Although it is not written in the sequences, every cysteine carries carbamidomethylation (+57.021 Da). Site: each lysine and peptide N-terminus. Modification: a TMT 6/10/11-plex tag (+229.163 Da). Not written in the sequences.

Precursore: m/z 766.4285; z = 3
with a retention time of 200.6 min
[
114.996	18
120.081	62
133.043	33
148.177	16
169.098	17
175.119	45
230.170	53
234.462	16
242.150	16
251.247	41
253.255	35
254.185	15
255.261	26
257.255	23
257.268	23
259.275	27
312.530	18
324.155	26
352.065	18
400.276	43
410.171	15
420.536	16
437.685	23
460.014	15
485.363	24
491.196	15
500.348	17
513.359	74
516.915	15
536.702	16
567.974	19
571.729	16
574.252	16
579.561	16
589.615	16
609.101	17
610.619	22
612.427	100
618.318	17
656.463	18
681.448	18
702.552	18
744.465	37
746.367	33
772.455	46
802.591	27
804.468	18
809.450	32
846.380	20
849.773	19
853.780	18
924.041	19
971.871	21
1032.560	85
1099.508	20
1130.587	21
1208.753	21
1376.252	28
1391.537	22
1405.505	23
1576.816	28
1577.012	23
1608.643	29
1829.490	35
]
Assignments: {"175.119": "y1", "804.468": "y6", "1032.560": "y8", "400.276": "b2", "513.359": "b3", "612.427": "b4", "772.455": "b5", "485.363": "a3", "744.465": "a5", "324.155": "int PPE", "120.081": "Imm-F", "133.043": "Imm-C(cam)", "230.170": "whole tag"}
Candidate: LGLVCPPEVAPMLQQFIR (0.90)
PTMs: only the fixed ones
Molecular formula: C102[13C]4H174N25[15N]O26S2
Error: -0.1 ppm
Bond coverage: 7 of 17
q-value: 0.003
Source protein: Transportin-1 (MGAL_10B025294, A0A8B6FZN2)
Neutral mass: 2296.264 Da
Residues the ladder does not order: L1-G2, P6-A10, P11-M12, L13-I17

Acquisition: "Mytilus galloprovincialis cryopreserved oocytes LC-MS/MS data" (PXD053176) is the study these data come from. Taxon: Mytilus galloprovincialis. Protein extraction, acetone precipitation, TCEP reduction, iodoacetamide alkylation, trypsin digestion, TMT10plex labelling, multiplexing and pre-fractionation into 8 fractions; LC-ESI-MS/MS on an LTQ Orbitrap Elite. Recorded for this sample: material: oocytes; multiplexed conditions: seawater control, DMSO 1.5 M, ethylene glycol 1.5 M, each cryoprotectant with flash freezing or monitored slow freezing; fraction: 8. Digestion of the proteins employed trypsin. Measured on LTQ Orbitrap Elite.